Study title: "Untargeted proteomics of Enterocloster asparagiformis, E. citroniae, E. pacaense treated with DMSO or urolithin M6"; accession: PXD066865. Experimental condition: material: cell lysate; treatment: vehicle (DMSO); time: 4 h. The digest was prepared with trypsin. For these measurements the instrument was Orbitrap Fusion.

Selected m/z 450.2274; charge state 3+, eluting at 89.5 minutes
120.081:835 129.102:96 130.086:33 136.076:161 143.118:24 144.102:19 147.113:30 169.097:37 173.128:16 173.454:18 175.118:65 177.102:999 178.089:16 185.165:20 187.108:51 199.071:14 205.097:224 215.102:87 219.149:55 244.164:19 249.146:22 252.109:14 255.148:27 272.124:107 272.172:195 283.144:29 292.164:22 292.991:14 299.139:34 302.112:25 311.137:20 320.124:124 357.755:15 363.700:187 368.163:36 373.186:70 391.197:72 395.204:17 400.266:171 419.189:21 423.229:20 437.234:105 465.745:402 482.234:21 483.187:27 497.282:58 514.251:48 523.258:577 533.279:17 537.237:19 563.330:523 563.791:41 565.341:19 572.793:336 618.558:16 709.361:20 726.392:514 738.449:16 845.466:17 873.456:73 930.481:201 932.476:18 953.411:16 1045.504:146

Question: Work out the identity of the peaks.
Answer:
175.118 y1
272.172 y2
400.266 y3
563.330 y4
726.392 y5
363.700 y5++
873.456 y6
437.234 y6++
930.481 y7
465.745 y7++
1045.504 y8
523.258 y8++
572.793 y9++
205.097 b2
419.189 b4
255.148 y2-NH3
709.361 y5-NH3
514.251 y8-H2O++
563.791 y9-H2O++
177.102 a2
391.197 a4
187.108 int. VD-CO
215.102 int. VD
272.124 int. VDG
283.144 int. FY-CO
292.164 int. YK
311.137 int. FY
320.124 int. DGF
368.163 int. GFY
483.187 int. DGFY
120.081 imm(F)
136.076 imm(Y)

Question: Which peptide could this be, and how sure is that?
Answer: GFVDGFYYKPR
Confidence: 0.99

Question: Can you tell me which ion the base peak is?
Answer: m/z 177.102 is identified as a2, representing the first 2 residues (GF), charge 1+, minus CO.

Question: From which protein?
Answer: DNA polymerase III subunit alpha (ABID13_001173, A0AA41FHJ1, Enterocloster citroniae), residues 109 to 119 (shared; other genes: 2).